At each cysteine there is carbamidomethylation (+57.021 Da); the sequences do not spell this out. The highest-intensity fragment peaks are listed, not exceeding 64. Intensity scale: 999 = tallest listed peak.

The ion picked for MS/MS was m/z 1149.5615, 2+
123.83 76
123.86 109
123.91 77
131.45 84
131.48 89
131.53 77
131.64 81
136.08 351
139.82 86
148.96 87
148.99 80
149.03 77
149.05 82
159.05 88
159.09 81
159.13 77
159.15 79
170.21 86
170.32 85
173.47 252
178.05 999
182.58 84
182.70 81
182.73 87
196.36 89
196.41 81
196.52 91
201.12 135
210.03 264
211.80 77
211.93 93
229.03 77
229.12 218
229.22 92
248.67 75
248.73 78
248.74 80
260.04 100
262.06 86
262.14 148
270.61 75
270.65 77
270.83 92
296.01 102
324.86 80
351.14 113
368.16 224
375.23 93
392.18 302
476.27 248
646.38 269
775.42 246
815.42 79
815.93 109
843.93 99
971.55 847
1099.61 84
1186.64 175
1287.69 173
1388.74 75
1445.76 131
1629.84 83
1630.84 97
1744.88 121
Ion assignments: 262.14: y2 +DK; 375.23: y3 +L; 476.27: y4 +T; 646.38: y6 +GL; 775.42: y7 +E; 971.55: y9 +PV; 1099.61: y10 +Q; 1186.64: y11 +S; 1287.69: y12 +T; 1388.74: y13 +T; 1445.76: y14 +G; 1629.84: y16 +PS; 815.42: y16^2; 843.93: y17^2 +G; 229.12: b2 +DI; 392.18: b3 +Y; 201.12: a2; 136.08: imm. Y; 815.93: y16^2 M+1; 1630.84: y16 M+1
Peptide call: DIYYGGPSGTTSQPVEGLTLDK (very high)
Chemical formula: C101H156N24O37
Error: +0.9 ppm
Matched intensity: 43%
Cleavages seen: 15 of 21
Protein match: Hydrazine synthase subunit alpha (kuste2861, Q1Q0T2)
Protein positions: 646-667
Neutral mass: 2297.108 Da

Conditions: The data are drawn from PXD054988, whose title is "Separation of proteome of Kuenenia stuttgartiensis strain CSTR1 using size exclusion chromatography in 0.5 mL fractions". The sample derives from Candidatus Kuenenia stuttgartensis. Sample details: run type: fraction series; strain: CSTR1; material: cell extract; extract: size exclusion fraction F17 (0.5 mL); fraction: F17. The digesting enzyme was trypsin. Peptides were fragmented with HCD and the spectra were recorded on Orbitrap Fusion.